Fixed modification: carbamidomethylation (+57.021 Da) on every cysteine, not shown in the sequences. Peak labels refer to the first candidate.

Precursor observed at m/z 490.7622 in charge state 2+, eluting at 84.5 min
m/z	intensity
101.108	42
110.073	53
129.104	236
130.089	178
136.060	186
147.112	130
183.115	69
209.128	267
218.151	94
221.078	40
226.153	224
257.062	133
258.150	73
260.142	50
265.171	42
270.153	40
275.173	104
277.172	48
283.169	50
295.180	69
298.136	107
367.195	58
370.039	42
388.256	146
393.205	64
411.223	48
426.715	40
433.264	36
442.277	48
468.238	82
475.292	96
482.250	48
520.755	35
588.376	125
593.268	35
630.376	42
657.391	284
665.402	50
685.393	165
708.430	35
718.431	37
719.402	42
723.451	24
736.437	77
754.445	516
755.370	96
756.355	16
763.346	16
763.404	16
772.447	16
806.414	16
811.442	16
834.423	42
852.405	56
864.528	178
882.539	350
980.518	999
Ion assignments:
m/z 147.112: y1
m/z 218.151: y2
m/z 275.173: y3
m/z 388.256: y4
m/z 475.292: y5
m/z 588.376: y6
m/z 755.370: y7
m/z 426.715: y8 2+
m/z 226.153: b2
m/z 593.268: b5
m/z 834.423: b8
m/z 129.104: y1-H2O
m/z 258.150: y3-NH3
m/z 657.391: y7-H3PO4
m/z 754.445: y8-H3PO4
m/z 209.128: b2-NH3
m/z 295.180: b3-H3PO4
m/z 665.402: b7-H3PO4
m/z 736.437: b8-H3PO4
m/z 101.108: a1
m/z 806.414: a8
m/z 482.250: parent-NH3 2+
m/z 980.518: parent
Sequences that fit:
#1 KPS(ph)LSLGAK (prob. 0.99)
Mods: phosphorylation on S3
Monoisotopic mass: 979.5103 Da
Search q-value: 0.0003
Observed mass: 979.510 Da

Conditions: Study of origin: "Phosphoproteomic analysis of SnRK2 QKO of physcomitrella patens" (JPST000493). Phosphopeptide analysis by LC-MS/MS on a TripleTOF 5600; identification with Mascot and label-free quantification with Skyline. Experimental condition: organism: Physcomitrella patens. Protease for the digest: trypsin. Mass spectrometer used: TripleTOF 5600.